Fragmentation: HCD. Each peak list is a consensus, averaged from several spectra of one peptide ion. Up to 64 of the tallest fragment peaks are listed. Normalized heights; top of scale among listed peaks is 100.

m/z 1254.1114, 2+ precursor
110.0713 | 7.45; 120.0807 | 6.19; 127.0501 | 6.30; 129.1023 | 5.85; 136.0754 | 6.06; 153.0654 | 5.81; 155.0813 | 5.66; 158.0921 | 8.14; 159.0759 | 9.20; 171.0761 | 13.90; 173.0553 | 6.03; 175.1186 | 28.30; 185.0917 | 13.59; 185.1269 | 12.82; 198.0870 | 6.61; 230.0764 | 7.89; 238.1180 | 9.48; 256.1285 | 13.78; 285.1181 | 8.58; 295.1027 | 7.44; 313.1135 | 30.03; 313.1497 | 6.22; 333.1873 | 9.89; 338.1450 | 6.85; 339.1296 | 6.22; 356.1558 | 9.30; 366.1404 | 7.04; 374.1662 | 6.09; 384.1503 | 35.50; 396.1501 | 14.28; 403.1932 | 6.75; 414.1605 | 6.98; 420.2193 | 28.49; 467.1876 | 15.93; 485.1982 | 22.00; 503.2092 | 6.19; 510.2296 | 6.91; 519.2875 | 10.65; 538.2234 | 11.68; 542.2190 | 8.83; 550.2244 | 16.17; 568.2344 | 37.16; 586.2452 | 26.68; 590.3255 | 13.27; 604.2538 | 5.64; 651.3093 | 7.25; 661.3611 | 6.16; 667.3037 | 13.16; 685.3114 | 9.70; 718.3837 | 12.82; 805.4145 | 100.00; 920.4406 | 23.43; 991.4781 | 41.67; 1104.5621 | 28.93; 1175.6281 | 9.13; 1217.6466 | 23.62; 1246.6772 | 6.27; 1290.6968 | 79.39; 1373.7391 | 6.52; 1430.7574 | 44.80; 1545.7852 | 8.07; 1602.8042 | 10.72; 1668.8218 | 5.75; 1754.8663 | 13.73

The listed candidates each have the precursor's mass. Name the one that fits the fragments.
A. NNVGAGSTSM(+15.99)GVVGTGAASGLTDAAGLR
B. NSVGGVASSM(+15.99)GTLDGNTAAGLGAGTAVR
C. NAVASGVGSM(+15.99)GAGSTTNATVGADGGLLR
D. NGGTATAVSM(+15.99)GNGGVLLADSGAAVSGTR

Candidate D, NGGTATAVSM(+15.99)GNGGVLLADSGAAVSGTR.

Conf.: confident
Identified fragments: 158.0921 (y1-NH3); 159.0759 (internal GT); 175.1186 (y1); 185.1269 (internal LA); 313.1135 (b4-NH3); 333.1873 (y3); 384.1503 (b5-NH3); 403.1932 (y4-NH3); 420.2193 (y4); 485.1982 (b6-NH3); 519.2875 (y5); 590.3255 (y6); 661.3611 (y7); 718.3837 (y8); 805.4145 (y9); 920.4406 (y10); 991.4781 (y11); 1104.5621 (y12); 1217.6466 (y13); 1373.7391 (y15); 1430.7574 (y16)